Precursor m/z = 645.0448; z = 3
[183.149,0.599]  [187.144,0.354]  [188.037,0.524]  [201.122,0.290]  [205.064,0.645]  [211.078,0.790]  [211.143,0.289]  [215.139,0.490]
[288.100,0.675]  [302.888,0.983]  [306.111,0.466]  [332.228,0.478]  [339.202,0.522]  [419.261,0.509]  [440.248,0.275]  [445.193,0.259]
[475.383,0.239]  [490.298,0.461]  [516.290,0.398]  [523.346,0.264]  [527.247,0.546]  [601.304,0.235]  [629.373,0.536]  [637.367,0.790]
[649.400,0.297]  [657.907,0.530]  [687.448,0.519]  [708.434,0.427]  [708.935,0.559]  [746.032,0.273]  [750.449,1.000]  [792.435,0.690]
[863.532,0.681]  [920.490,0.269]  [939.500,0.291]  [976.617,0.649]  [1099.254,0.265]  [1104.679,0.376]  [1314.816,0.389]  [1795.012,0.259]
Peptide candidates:
- GM[+15.9949]TLVTPLQLLLFASK[+57.0215]K	0.65
- GM[+15.9949]TLVTPLQLLLFASKK[+57.0215]	0.05
- something unlisted	0.30
Fragment assignments, assuming the first:
[183.149,0.599](internal-PL-CO)  [187.144,0.354](internal-TL-CO)  [188.037,0.524](?)  [201.122,0.290](internal-VT)  [205.064,0.645](b2)  [211.078,0.790](?)  [211.143,0.289](internal-PL)  [215.139,0.490](internal-TL)
[288.100,0.675](b3-H2O)  [302.888,0.983](?)  [306.111,0.466](b3)  [332.228,0.478](y2)  [339.202,0.522](internal-PLQ)  [419.261,0.509](y3)  [440.248,0.275](internal-TPLQ)  [445.193,0.259](?)
[475.383,0.239](?)  [490.298,0.461](y4)  [516.290,0.398](?)  [523.346,0.264](?)  [527.247,0.546](?)  [601.304,0.235](b6-H2O)  [629.373,0.536](?)  [637.367,0.790](y5)
[649.400,0.297](y11-NH3++)  [657.907,0.530](y11++)  [687.448,0.519](?)  [708.434,0.427](y12++)  [708.935,0.559](y12++ isotope)  [746.032,0.273](?)  [750.449,1.000](y6)  [792.435,0.690](?)
[863.532,0.681](y7)  [920.490,0.269](?)  [939.500,0.291](b9-H2O)  [976.617,0.649](y8)  [1099.254,0.265](?)  [1104.679,0.376](y9)  [1314.816,0.389](y11)  [1795.012,0.259](?)

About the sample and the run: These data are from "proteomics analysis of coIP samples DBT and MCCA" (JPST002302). Taxonomy: Mus musculus. Proteins were proteolysed with trypsin. Peptides were fragmented with HCD and the spectra were recorded on Q Exactive.